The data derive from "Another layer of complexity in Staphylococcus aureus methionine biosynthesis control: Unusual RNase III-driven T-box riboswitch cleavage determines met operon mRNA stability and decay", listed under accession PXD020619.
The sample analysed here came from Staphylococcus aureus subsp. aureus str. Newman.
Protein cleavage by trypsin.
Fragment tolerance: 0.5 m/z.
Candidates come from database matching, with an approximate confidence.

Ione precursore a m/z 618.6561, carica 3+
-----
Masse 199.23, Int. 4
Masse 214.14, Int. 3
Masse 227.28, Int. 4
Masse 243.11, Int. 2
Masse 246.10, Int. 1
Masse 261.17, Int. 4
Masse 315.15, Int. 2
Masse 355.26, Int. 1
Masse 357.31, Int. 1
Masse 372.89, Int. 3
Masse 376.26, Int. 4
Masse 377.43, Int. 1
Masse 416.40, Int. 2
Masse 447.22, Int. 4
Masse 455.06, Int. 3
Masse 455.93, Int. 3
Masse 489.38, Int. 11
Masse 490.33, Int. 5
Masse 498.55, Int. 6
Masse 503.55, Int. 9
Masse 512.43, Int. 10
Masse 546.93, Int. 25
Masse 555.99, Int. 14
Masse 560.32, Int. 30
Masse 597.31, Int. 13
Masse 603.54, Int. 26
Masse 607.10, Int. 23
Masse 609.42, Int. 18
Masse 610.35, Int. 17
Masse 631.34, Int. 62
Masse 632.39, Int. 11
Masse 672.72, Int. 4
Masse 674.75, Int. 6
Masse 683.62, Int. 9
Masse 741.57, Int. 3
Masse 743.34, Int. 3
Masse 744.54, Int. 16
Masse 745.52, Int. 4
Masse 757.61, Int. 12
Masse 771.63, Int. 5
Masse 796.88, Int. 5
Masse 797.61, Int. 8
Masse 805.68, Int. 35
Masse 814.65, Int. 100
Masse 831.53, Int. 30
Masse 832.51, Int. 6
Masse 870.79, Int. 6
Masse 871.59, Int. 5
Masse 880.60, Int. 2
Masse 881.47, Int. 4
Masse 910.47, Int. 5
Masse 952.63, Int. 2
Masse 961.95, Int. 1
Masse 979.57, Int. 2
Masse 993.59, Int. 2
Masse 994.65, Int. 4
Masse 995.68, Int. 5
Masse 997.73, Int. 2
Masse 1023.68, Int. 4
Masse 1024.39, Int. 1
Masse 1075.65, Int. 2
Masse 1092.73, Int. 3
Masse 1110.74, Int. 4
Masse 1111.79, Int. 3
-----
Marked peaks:
199.23 → a2+
227.28 → b2+
261.17 → y3+
372.89 → y8++
376.26 → y4+
416.40 → y9++
489.38 → y5+
490.33 → y5+ M+1
503.55 → b10-H2O++
512.43 → b10++
546.93 → b11-H2O++
555.99 → b11++
560.32 → y6+
603.54 → b12-H2O++
631.34 → y7+
632.39 → y7+ M+1
683.62 → b14++
744.54 → y8+
745.52 → y8+ M+1
797.61 → b16++
805.68 → y17-H2O++
814.65 → y17++
831.53 → y9+
832.51 → y9+ M+1
952.63 → b9+
1023.68 → b10+
1110.74 → b11+
1111.79 → b11+ M+1
Top hit: IISC[Carbamidomethyl]HIGNGASIAAIDGGK
Chance of being right: 0.99
Not ruled out: none found
PTMs: carbamidomethylation on C4 | Theoretical neutral mass: 1852.9465 Da | Intensity explained: 71% | Bond coverage: 9 of 18 | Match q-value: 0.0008 | Protein: Acetate kinase (ackA, A6QHP5) | Order taken from the database: S3-G9, G17-K19